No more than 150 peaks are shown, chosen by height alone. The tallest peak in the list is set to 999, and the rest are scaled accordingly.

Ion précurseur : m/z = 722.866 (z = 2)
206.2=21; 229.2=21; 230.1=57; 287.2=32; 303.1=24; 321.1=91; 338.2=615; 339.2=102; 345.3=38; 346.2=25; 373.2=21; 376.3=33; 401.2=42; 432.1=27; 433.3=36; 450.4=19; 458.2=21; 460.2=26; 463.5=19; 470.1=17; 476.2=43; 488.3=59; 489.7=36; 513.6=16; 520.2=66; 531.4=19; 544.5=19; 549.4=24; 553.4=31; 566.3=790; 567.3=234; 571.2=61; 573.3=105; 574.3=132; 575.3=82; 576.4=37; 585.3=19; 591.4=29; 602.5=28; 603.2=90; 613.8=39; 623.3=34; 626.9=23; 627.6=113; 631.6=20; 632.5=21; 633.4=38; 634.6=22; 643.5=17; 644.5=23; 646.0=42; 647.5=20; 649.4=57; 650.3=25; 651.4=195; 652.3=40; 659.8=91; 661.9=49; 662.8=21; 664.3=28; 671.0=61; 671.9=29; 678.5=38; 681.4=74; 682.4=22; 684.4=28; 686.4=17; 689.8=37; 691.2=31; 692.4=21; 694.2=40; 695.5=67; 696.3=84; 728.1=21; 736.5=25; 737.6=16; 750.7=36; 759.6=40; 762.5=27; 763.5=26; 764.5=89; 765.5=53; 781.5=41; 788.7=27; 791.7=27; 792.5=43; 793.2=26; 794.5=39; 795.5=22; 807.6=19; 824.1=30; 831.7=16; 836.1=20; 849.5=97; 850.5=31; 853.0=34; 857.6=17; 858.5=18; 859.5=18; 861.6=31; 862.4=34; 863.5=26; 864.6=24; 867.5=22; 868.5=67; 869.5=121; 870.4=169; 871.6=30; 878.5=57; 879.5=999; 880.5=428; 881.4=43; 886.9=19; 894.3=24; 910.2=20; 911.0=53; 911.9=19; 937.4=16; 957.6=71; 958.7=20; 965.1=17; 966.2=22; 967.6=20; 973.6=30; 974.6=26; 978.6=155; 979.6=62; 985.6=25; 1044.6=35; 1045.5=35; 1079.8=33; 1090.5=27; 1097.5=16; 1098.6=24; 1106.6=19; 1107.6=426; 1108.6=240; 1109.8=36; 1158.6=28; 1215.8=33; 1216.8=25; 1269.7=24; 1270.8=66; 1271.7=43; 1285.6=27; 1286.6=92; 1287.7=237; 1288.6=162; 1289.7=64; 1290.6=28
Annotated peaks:
- 338.2: y2 +YR
- 566.3: y4 +VE
- 681.4: y5 +D
- 794.5: y6 +I
- 957.6: y7 +Y
- 1044.6: y8 +S
- 1158.6: y9 +N
- 287.2: b1 +(tmt)-G
- 488.3: b3 +NS
- 651.4: b4 +Y
- 764.5: b5 +I
- 879.5: b6 +D
- 978.6: b7 +V
- 1107.6: b8 +E
- 1270.8: b9 +Y
- 321.1: y2-NH3
- 664.3: y5-NH3
- 633.4: b4-H2O
- 861.6: b6-H2O
- 862.4: b6-NH3
- 1090.5: b8-NH3
- 373.2: a2
- 567.3: y4 13C
- 652.3: b4 13C
- 682.4: y5 13C
- 765.5: b5 13C
- 795.5: y6 13C
- 880.5: b6 13C
- 958.7: y7 13C
- 979.6: b7 13C
- 1108.6: b8 13C
- 1271.7: b9 13C
Possible sequences:
* (tmt)-GNSYIDVEYR (high)
Modifications: a TMT 6/10/11-plex tag on the N-terminus
Theoretical neutral mass: 1443.7197 Da
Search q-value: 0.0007
Protein match: Uncharacterized protein (PECAL_1P12210, A0A8J2S7S2)
Taxon: Pelagomonas calceolata
Measured neutral mass: 1443.717 Da
Order not shown by the fragments: none

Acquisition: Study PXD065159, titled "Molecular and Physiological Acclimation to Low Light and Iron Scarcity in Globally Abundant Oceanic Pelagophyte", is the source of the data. Organism of origin: Pelagomonas calceolata. Conditions of this sample: strain: CCMP1756; material: cells; medium: Aquil synthetic seawater; mixed conditions: iron replete, deplete and resupply at high and low light, day and night, plus pooled reference; fraction: 3. Cleavage enzyme: trypsin. The measurements used LTQ Orbitrap Velos as the mass spectrometer and CID for fragmentation. Fragment tolerance: 0.5 m/z.